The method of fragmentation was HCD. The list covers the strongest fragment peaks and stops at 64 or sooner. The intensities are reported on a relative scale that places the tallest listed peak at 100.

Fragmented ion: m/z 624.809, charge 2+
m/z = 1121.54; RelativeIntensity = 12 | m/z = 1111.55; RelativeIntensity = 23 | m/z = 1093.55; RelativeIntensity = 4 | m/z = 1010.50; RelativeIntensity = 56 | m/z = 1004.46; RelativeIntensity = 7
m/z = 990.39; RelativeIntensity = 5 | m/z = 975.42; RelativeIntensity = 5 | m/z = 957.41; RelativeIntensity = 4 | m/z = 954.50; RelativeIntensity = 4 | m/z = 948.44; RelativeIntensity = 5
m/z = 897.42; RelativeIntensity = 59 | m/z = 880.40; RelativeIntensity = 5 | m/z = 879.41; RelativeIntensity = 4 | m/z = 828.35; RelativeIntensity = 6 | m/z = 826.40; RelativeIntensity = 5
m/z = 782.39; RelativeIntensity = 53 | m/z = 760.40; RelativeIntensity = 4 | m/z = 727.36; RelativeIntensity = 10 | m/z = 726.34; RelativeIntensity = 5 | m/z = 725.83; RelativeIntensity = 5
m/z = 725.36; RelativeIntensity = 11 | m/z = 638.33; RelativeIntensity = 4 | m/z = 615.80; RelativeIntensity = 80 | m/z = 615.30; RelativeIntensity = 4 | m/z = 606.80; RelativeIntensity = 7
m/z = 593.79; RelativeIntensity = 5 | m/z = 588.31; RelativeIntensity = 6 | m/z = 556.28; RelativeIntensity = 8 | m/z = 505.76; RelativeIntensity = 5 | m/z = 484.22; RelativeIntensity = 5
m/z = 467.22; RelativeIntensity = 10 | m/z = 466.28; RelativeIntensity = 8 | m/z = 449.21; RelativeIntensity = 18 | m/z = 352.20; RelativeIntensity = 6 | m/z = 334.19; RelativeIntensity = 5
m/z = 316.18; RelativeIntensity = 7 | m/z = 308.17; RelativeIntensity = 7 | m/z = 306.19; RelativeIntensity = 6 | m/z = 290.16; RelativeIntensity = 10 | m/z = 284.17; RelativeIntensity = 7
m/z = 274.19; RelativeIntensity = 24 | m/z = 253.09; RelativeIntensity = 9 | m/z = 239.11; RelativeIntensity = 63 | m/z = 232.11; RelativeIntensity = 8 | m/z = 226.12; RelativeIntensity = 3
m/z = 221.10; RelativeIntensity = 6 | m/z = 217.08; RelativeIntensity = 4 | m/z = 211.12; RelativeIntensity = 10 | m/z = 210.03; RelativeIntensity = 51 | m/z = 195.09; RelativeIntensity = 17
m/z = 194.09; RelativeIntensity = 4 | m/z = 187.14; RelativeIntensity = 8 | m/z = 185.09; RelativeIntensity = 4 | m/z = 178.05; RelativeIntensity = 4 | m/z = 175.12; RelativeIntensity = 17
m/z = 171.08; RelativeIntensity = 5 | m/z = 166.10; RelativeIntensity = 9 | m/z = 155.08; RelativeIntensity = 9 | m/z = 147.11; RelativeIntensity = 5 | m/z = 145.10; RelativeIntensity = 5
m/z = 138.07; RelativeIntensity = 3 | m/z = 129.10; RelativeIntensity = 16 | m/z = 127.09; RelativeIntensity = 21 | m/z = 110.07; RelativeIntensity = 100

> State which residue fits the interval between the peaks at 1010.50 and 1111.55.
The gap comes to 101.05. The residue that fits is threonine (T), residue mass 101.05.

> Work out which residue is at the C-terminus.
Arginine, i.e. R.

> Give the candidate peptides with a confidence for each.
HTIN[+0.9840]GHNAEVR
Posterior probability: 99%

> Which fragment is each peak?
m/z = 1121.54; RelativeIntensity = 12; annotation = n/a | m/z = 1111.55; RelativeIntensity = 23; annotation = y10 | m/z = 1093.55; RelativeIntensity = 4; annotation = n/a | m/z = 1010.50; RelativeIntensity = 56; annotation = y9 | m/z = 1004.46; RelativeIntensity = 7; annotation = n/a
m/z = 990.39; RelativeIntensity = 5; annotation = n/a | m/z = 975.42; RelativeIntensity = 5; annotation = b9 | m/z = 957.41; RelativeIntensity = 4; annotation = b9-H2O | m/z = 954.50; RelativeIntensity = 4; annotation = n/a | m/z = 948.44; RelativeIntensity = 5; annotation = n/a
m/z = 897.42; RelativeIntensity = 59; annotation = y8 | m/z = 880.40; RelativeIntensity = 5; annotation = y8-NH3 | m/z = 879.41; RelativeIntensity = 4; annotation = y8-H2O | m/z = 828.35; RelativeIntensity = 6; annotation = n/a | m/z = 826.40; RelativeIntensity = 5; annotation = n/a
m/z = 782.39; RelativeIntensity = 53; annotation = y7 | m/z = 760.40; RelativeIntensity = 4; annotation = n/a | m/z = 727.36; RelativeIntensity = 10; annotation = n/a | m/z = 726.34; RelativeIntensity = 5; annotation = n/a | m/z = 725.83; RelativeIntensity = 5; annotation = n/a
m/z = 725.36; RelativeIntensity = 11; annotation = y6 | m/z = 638.33; RelativeIntensity = 4; annotation = n/a | m/z = 615.80; RelativeIntensity = 80; annotation = precursor-H2O(2+) | m/z = 615.30; RelativeIntensity = 4; annotation = n/a | m/z = 606.80; RelativeIntensity = 7; annotation = n/a
m/z = 593.79; RelativeIntensity = 5; annotation = n/a | m/z = 588.31; RelativeIntensity = 6; annotation = y5 | m/z = 556.28; RelativeIntensity = 8; annotation = y10(2+) | m/z = 505.76; RelativeIntensity = 5; annotation = y9(2+) | m/z = 484.22; RelativeIntensity = 5; annotation = n/a
m/z = 467.22; RelativeIntensity = 10; annotation = b4 | m/z = 466.28; RelativeIntensity = 8; annotation = n/a | m/z = 449.21; RelativeIntensity = 18; annotation = y8(2+) | m/z = 352.20; RelativeIntensity = 6; annotation = b3 | m/z = 334.19; RelativeIntensity = 5; annotation = b3-H2O
m/z = 316.18; RelativeIntensity = 7; annotation = n/a | m/z = 308.17; RelativeIntensity = 7; annotation = n/a | m/z = 306.19; RelativeIntensity = 6; annotation = n/a | m/z = 290.16; RelativeIntensity = 10; annotation = n/a | m/z = 284.17; RelativeIntensity = 7; annotation = n/a
m/z = 274.19; RelativeIntensity = 24; annotation = y2 | m/z = 253.09; RelativeIntensity = 9; annotation = n/a | m/z = 239.11; RelativeIntensity = 63; annotation = b2 | m/z = 232.11; RelativeIntensity = 8; annotation = n/a | m/z = 226.12; RelativeIntensity = 3; annotation = n/a
m/z = 221.10; RelativeIntensity = 6; annotation = b2-H2O | m/z = 217.08; RelativeIntensity = 4; annotation = n/a | m/z = 211.12; RelativeIntensity = 10; annotation = a2 | m/z = 210.03; RelativeIntensity = 51; annotation = n/a | m/z = 195.09; RelativeIntensity = 17; annotation = internal GH
m/z = 194.09; RelativeIntensity = 4; annotation = n/a | m/z = 187.14; RelativeIntensity = 8; annotation = n/a | m/z = 185.09; RelativeIntensity = 4; annotation = n/a | m/z = 178.05; RelativeIntensity = 4; annotation = n/a | m/z = 175.12; RelativeIntensity = 17; annotation = y1
m/z = 171.08; RelativeIntensity = 5; annotation = n/a | m/z = 166.10; RelativeIntensity = 9; annotation = n/a | m/z = 155.08; RelativeIntensity = 9; annotation = n/a | m/z = 147.11; RelativeIntensity = 5; annotation = n/a | m/z = 145.10; RelativeIntensity = 5; annotation = n/a
m/z = 138.07; RelativeIntensity = 3; annotation = n/a | m/z = 129.10; RelativeIntensity = 16; annotation = n/a | m/z = 127.09; RelativeIntensity = 21; annotation = n/a | m/z = 110.07; RelativeIntensity = 100; annotation = immonium H